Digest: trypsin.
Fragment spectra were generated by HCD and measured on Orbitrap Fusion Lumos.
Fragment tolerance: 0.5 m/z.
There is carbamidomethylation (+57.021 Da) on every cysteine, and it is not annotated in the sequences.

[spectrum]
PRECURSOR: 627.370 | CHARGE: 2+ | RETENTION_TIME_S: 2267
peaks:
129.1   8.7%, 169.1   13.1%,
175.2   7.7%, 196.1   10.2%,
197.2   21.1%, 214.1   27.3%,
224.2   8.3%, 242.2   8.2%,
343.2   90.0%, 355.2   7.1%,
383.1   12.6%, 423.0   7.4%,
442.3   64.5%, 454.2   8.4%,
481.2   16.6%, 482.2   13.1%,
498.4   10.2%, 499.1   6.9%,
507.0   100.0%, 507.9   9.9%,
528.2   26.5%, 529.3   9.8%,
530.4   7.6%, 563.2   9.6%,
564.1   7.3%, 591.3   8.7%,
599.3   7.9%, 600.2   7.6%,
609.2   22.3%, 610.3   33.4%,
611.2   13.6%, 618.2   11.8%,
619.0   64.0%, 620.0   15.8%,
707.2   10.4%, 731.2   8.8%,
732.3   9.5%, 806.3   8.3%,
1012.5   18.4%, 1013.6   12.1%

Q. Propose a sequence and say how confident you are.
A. QLPAIKNEGKR
Chance of being right: 0.98

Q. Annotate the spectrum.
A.
  175.2 y_1
  214.1 a_2
  224.2 b_2-H2O
  242.2 b_2
  343.2 y_3-NH3
  423.0 y_7++
  507.0 y_9++
  618.2 p-H2O++
  731.2 y_6
  1012.5 y_9
  1013.6 y_9 13C